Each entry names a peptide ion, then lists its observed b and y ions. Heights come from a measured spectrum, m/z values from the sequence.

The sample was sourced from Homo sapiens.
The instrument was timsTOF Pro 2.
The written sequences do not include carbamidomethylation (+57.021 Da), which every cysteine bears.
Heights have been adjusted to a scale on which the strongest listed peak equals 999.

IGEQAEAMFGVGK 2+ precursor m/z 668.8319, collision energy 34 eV
300.1554 : 297 [b3]; 303.2027 : 535 [y3]; 360.2242 : 619 [y4]; 428.2140 : 321 [b4]; 499.2511 : 547 [b5]; 507.2926 : 999 [y5]; 628.2937 : 619 [b6]; 638.3331 : 785 [y6]; 699.3308 : 262 [b7]; 709.3702 : 666 [y7]
838.4128 : 725 [y8]; 909.4499 : 833 [y9]; 977.4397 : 297 [b9]; 1034.4612 : 535 [b10]; 1037.5084 : 321 [y10]; 1166.5510 : 155 [y11]; 1223.5725 : 297 [y12]

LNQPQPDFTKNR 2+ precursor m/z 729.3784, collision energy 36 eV
228.1343 : 89 [b2]; 356.1928 : 830 [b3]; 417.2568 : 242 [y3]; 453.2456 : 210 [b4]; 518.3045 : 346 [y4]; 581.3042 : 564 [b5]; 665.3729 : 435 [y5]; 678.3569 : 81 [b6]; 877.4526 : 548 [y7]; 1005.5112 : 169 [y8]
1102.5640 : 999 [y9]; 1230.6226 : 210 [y10]; 1283.6378 : 81 [b11]; 1344.6655 : 177 [y11]

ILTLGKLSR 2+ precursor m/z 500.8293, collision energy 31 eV
227.1754 : 58 [b2]; 262.1510 : 56 [y2]; 328.2231 : 79 [b3]; 375.2350 : 124 [y3]; 498.3286 : 14 [b5]; 503.3300 : 164 [y4]; 560.3515 : 999 [y5]; 626.4236 : 58 [b6]; 673.4355 : 519 [y6]; 739.5076 : 11 [b7]
774.4832 : 676 [y7]; 887.5673 : 184 [y8]

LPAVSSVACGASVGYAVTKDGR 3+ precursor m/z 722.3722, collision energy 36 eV
211.1441 : 327 [b2]; 232.1404 : 224 [y2]; 282.1812 : 577 [b3]; 288.6586 : 999 [y5 2+]; 347.1674 : 310 [y3]; 373.7114 : 95 [y7 2+]; 381.2496 : 344 [b4]; 455.2431 : 319 [y8 2+]; 475.2623 : 405 [y4]; 483.7538 : 629 [y9 2+]
533.2880 : 190 [y10 2+]; 576.3100 : 517 [y5]; 576.8040 : 551 [y11 2+]; 640.8333 : 267 [y13 2+]; 654.3821 : 207 [b7]; 675.3784 : 215 [y6]; 720.8486 : 344 [y14 2+]; 725.4192 : 439 [b8]; 746.4155 : 525 [y7]; 756.3672 : 422 [y15 2+]
805.9014 : 181 [y16 2+]; 849.4174 : 207 [y17 2+]; 885.4499 : 276 [b9]; 892.9334 : 439 [y18 2+]; 909.4789 : 250 [y8]; 942.4677 : 396 [y19 2+]; 942.4713 : 250 [b10]; 966.5003 : 551 [y9]; 967.4880 : 258 [b20 2+]; 977.9862 : 413 [y20 2+]
1026.5126 : 388 [y21 2+]; 1065.5687 : 482 [y10]; 1100.5405 : 284 [b12]; 1152.6007 : 293 [y11]; 1223.6378 : 172 [y12]; 1280.6593 : 327 [y13]; 1440.6899 : 86 [y14]; 1511.7271 : 198 [y15]

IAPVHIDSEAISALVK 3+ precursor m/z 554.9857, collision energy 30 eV
517.3344 : 999 [y5]; 518.3085 : 418 [b5]; 617.3273 : 327 [b12 2+]; 630.4185 : 636 [y6]; 631.3926 : 254 [b6]; 641.8537 : 654 [y12 2+]; 691.3879 : 91 [y13 2+]; 701.4556 : 854 [y7]; 739.9143 : 336 [y14 2+]; 775.4329 : 182 [y15 2+]
1032.5571 : 563 [y10]; 1033.5312 : 218 [b10]; 1145.6412 : 100 [y11]; 1282.7002 : 254 [y12]; 1304.6844 : 209 [b13]

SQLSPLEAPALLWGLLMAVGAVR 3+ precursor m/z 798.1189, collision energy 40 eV
345.2245 : 156 [y3]; 402.2459 : 130 [y4]; 513.2667 : 376 [b5]; 572.3515 : 999 [y6]; 626.3508 : 467 [b6]; 1172.6609 : 143 [y11]

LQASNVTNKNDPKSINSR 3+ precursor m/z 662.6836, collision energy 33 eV
242.1499 : 512 [b2]; 352.7061 : 258 [y6 2+]; 376.1939 : 229 [y3]; 400.2191 : 185 [b4]; 401.2325 : 999 [y7 2+]; 489.2780 : 214 [y4]; 576.3100 : 478 [y5]; 579.8149 : 429 [y10 2+]; 636.8364 : 112 [y11 2+]; 687.3602 : 214 [y12 2+]
704.4050 : 54 [y6]; 714.3781 : 180 [b7]; 793.9159 : 127 [y14 2+]; 801.4577 : 214 [y7]; 837.4319 : 200 [y15 2+]; 872.9504 : 487 [y16 2+]; 916.4847 : 117 [y8]; 936.9797 : 54 [y17 2+]; 1030.5276 : 54 [y9]; 1185.5858 : 78 [b11]
1272.6655 : 112 [y11]; 1373.7131 : 49 [y12]

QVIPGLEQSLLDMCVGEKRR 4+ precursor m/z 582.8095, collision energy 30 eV
341.2183 : 661 [b3]; 495.2926 : 538 [b5]; 518.2629 : 999 [y8 2+]; 575.7764 : 477 [y9 2+]; 608.3766 : 830 [b6]; 632.3185 : 538 [y10 2+]; 645.3791 : 876 [y5]; 688.8605 : 784 [y11 2+]; 732.3765 : 169 [y12 2+]; 796.4058 : 984 [y13 2+]
860.9271 : 722 [y14 2+]

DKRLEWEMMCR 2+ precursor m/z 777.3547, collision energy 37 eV
335.1496 : 213 [y2]; 597.2306 : 999 [y4]; 726.2732 : 360 [y5]; 912.3525 : 180 [y6]; 957.4789 : 164 [b7]; 1041.3950 : 180 [y7]

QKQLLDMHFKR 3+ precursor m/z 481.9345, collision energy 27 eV
359.6945 : 999 [y5 2+]; 450.2823 : 381 [y3]; 530.2921 : 999 [y8 2+]; 587.3412 : 509 [y4]; 658.3688 : 200 [y10 2+]; 718.3817 : 381 [y5]; 833.4087 : 418 [y6]; 946.4927 : 236 [y7]; 1059.5768 : 182 [y8]

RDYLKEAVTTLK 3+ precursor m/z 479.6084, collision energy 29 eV
272.1353 : 999 [b2]; 435.1987 : 329 [b3]; 438.7323 : 266 [b7 2+]; 462.2922 : 582 [y4]; 632.3978 : 367 [y6]; 676.3777 : 329 [b5]; 761.4404 : 126 [y7]

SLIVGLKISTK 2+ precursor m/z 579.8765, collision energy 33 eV
201.1234 : 999 [b2]; 314.2074 : 348 [b3]; 335.1925 : 166 [y3]; 413.2758 : 303 [b4]; 576.3715 : 651 [y5]; 583.3813 : 151 [b6]; 746.4771 : 379 [y7]; 845.5455 : 151 [y8]; 958.6295 : 318 [y9]

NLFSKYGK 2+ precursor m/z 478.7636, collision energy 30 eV
228.1343 : 781 [b2]; 367.1976 : 999 [y3]; 495.2926 : 333 [y4]; 582.3246 : 276 [y5]; 729.3930 : 752 [y6]

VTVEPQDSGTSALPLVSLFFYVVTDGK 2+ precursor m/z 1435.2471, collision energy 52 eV
519.2773 : 364 [y5]; 618.3457 : 783 [y6]; 654.3457 : 999 [b6]; 1172.5430 : 149 [b12]; 1487.8145 : 554 [y13]